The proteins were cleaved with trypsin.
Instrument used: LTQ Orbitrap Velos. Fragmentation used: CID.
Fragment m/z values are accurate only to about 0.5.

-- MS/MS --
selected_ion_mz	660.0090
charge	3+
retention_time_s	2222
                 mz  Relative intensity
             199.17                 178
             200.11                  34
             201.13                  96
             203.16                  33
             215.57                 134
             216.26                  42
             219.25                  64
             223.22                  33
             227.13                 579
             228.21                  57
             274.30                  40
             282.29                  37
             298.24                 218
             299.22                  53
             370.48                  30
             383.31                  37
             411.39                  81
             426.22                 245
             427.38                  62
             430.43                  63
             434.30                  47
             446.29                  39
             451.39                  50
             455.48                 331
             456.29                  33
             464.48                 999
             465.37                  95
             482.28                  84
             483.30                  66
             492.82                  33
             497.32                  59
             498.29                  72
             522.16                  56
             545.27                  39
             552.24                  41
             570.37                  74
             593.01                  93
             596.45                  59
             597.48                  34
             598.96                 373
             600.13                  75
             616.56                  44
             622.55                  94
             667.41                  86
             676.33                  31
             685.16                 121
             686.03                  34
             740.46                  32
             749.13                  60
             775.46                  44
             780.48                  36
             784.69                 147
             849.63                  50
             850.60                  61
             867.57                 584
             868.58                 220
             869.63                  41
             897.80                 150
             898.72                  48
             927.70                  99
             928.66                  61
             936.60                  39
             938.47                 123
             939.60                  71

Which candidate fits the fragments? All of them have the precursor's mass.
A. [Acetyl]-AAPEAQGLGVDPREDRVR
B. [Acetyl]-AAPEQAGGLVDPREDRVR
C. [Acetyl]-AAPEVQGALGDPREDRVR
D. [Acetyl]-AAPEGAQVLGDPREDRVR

Option: A; peptide: [Acetyl]-AAPEAQGLGVDPREDRVR. Totals of matched b and y ions: 18 for A, 14 for B, 12 for C and 13 for D.

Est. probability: 0.99
Annotation: y7++ or b5-H2O = 464.48; y16+++ = 598.96; y16++ = 897.80; y14++ = 784.69; y12++ = 685.16; y7 = 927.70; y17+++ = 622.55; b7 = 667.41; b5 = 482.28; b4 = 411.39; y3 = 430.43; y7 13C = 928.66; y13++ = 749.13; y2 = 274.30; b10 = 936.60; b3 = 282.29; b8 = 780.48